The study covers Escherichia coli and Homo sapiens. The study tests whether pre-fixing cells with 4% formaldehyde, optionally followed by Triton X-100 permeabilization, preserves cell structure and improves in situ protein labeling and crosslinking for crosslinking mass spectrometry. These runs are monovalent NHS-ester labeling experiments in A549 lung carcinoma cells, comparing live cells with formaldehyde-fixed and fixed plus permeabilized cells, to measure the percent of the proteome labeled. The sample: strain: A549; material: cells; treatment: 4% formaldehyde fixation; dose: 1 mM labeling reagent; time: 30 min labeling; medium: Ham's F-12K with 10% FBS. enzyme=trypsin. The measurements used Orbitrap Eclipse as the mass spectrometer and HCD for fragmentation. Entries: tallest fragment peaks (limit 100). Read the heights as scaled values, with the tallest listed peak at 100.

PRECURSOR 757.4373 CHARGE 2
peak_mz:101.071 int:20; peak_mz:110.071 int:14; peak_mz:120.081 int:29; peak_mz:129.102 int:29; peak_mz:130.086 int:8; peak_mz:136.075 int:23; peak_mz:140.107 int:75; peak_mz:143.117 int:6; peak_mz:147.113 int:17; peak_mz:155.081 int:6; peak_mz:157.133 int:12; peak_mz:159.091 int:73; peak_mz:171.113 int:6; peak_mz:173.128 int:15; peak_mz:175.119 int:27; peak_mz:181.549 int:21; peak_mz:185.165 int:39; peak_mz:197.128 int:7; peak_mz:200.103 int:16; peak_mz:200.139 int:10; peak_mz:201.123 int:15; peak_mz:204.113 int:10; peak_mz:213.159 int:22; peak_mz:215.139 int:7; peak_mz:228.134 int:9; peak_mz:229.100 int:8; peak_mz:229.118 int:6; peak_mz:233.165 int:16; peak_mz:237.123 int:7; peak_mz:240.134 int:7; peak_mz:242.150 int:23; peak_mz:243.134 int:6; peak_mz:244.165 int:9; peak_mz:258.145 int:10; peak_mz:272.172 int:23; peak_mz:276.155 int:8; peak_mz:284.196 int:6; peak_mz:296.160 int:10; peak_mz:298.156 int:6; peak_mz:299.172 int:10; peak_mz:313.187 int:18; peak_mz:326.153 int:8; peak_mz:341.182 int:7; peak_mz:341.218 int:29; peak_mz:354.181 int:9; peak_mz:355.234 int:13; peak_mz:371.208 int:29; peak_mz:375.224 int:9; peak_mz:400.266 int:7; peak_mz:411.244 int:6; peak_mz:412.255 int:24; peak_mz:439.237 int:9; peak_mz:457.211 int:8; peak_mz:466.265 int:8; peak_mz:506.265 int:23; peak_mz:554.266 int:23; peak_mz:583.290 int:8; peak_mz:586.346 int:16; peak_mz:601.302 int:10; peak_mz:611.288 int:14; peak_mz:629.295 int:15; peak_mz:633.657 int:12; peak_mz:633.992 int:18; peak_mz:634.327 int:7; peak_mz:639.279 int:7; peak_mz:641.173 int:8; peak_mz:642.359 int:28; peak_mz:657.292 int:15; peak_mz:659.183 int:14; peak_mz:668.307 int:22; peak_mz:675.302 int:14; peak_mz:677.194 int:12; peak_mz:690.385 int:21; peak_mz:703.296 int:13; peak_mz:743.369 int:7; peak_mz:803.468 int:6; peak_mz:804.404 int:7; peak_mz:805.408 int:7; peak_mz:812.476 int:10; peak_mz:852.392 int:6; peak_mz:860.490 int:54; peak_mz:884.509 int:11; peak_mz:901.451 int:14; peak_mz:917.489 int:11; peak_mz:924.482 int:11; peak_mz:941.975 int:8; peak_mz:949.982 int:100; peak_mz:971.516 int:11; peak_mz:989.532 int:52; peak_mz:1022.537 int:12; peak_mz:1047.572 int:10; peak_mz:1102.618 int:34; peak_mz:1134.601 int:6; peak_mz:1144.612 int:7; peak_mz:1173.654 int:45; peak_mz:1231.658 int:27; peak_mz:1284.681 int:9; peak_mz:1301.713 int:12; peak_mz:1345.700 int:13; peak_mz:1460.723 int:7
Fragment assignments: imm(Q) = 101.071; y1-H2O = 129.102; y1-NH3 = 130.086; y1 = 147.113; a2 = 185.165; b2 = 213.159; y2-H2O = 258.145; y2 = 276.155; LQA internal = 313.187; b3 = 341.218; GLK[+56.0262] internal = 355.234; y3 = 375.224; b4 = 412.255; y4 = 506.265; y11-H2O++ = 642.359; y5 = 690.385; y6 = 803.468; y7 = 860.490; y8-H2O = 971.516; y8 = 989.532; y9 = 1102.618; y10 = 1173.654; y11-NH3 = 1284.681; y11 = 1301.713
First choice: VLQALEGLK[+56.0262]MVEK
Match confidence: 0.90
Modified residues: propionylation on K9 | Chemical formula: C68H120N16O20S | Theoretical neutral mass: 1512.8586 Da | Share of listed intensity explained: 33% | Source protein: Small ribosomal subunit protein eS19 (RPS19, P39019) | Precursor neutral mass: 1512.860 Da | Order not shown by the fragments: V1-L2